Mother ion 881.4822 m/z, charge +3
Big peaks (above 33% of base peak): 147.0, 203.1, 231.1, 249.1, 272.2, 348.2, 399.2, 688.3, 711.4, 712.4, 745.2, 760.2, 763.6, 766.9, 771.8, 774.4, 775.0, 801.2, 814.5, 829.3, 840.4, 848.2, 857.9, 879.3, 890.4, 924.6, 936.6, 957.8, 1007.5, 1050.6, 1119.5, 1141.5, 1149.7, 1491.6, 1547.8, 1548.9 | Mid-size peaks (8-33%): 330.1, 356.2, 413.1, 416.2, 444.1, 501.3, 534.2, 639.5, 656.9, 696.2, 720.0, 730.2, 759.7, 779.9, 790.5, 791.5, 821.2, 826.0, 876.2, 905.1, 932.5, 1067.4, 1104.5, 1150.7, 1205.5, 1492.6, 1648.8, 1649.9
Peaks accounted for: 711.4: y7, 249.1: b2, 1050.6: y10, 936.6: y9, 348.2: b3, 774.4: y15^2, 1149.7: y11, 1547.8: y15, 1548.9: y15 isotope, 147.0: y1, 231.1: b2-H2O, 712.4: y7 isotope, 1104.5: y21^2, 330.1: b3-H2O, 1150.7: y11 isotope, 932.5: y18^2, 356.2: y7^2, 501.3: y5, 1649.9: y16 isotope, 1067.4: a10, 1648.8: y16
Putative peptide: M[Oxidation]TVSESETLTPTSLVNPKPLVAAIK - 99%
Molecular formula: C116H200N28O39S
Monoisotopic mass: 2641.4248 Da
Matched intensity: 35%
Bonds covered: 12 of 24
Protein: DNA-directed RNA polymerase subunit beta (rpoB, Q110H1)
Protein positions: 343-367
Organism: Trichodesmium erythraeum
Measured neutral mass: 2641.425 Da

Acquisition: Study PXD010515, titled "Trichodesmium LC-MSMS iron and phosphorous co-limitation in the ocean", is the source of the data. The sample under study is from Trichodesmium erythraeum IMS101. Sample details: strain: IMS101. Protease: trypsin. The measurements were made on Orbitrap Fusion. Fragments were measured at unit resolution, so match them within 0.5 m/z.